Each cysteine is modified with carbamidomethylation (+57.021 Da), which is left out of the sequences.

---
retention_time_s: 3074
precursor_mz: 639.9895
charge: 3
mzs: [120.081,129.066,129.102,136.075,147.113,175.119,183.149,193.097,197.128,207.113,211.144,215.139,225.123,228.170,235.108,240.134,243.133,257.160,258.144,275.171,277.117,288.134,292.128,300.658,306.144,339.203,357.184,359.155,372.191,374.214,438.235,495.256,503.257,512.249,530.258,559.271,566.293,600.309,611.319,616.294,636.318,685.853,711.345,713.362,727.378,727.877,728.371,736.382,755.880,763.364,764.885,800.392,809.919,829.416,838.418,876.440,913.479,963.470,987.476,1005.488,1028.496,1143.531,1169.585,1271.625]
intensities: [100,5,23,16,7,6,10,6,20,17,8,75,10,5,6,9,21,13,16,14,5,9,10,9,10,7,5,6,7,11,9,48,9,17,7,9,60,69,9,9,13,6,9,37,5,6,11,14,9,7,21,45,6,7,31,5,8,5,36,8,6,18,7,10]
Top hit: ELFGTVKDDLSFAGYQK
Match confidence: 0.99
Other possibilities: none
Cleavages seen: 14 of 16; Protein match: Twinfilin-2 (TWF2, Q6IBS0); Residues: 120-136; Protein's organism: Homo sapiens; Observed mass: 1916.947 Da; Order taken from the database: E1-L2, G4-T5
Matched peaks: 120.081 = imm(F), 129.066 = internal AG, 129.102 = y1-H2O, 136.075 = imm(Y), 147.113 = y1, 207.113 = internal SF-CO, 215.139 = a2, 225.123 = b2-H2O, 228.170 = internal VK, 235.108 = internal SF, 243.133 = b2, 257.160 = y2-H2O, 258.144 = y2-NH3, 275.171 = y2, 288.134 = internal FGT-H2O, 292.128 = internal YQ, 306.144 = internal FGT, 357.184 = y6++, 359.155 = internal KDD, 372.191 = b3-H2O, 438.235 = y3, 495.256 = y4, 530.258 = b5-H2O, 566.293 = y5, 636.318 = y11++, 685.853 = y12++, 713.362 = y6, 755.880 = y14-H2O++, 764.885 = y14++, 800.392 = y7, 829.416 = y15-H2O++, 838.418 = y15++, 913.479 = y8, 987.476 = b9-H2O, 1005.488 = b9, 1028.496 = y9, 1143.531 = y10, 1271.625 = y11

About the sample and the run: The origin of the sample is Homo sapiens. The experiment used HCD for fragmentation.